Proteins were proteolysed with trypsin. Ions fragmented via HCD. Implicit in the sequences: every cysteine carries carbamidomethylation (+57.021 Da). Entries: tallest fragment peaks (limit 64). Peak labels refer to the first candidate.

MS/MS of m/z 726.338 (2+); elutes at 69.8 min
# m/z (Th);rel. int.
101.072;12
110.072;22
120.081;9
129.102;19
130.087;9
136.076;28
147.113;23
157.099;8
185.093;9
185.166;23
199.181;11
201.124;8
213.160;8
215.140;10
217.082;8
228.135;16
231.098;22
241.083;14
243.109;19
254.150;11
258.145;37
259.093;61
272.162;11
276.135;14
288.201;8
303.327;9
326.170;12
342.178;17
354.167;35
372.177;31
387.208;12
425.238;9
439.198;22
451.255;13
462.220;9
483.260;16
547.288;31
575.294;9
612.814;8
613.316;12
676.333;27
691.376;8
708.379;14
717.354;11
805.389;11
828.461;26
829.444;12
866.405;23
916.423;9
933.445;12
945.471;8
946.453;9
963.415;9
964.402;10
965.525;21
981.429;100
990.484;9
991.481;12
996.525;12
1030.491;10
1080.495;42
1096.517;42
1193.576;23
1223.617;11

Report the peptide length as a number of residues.
12 residues long.

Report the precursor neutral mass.
1450.661 Da, calculated as (m/z − 1.00728) × 2.

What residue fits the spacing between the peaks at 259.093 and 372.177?
Difference 113.084, in line with leucine or isoleucine (L/I) (residue mass 113.084).

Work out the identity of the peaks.
| m/z | ion |
|---|---|
| 981.429 | y8+ |
| 259.093 | b2+ |
| 1080.495 | y9+ |
| 354.167 | b3-H2O+ |
| 372.177 | b3+ |
| 547.288 | y5+ |
| 676.333 | y6+ |
| 866.405 | y7+ |
| 147.113 | y1+ |
| 185.166 | LV-CO internal |
| 1193.576 | y10+ |
| 231.098 | a2+ |
| 129.102 | y1-H2O+ |
| 243.109 | NQ internal |
| 241.083 | b2-H2O+ |
| 101.072 | Q immonium |
| 964.402 | y8-NH3+ |
| 963.415 | y8-H2O+ |
| 130.087 | y1-NH3+ |
| 201.124 | y2-NH3+ |
| 213.160 | LV internal |
| 217.082 | ES internal |

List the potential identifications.
EELVDW[+3.9949]ESNQAK 0.90

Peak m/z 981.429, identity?
The m/z 981.429 peak is y8+, meaning the last 8 residues (DWESNQAK), charge 1+.

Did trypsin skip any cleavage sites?
Zero.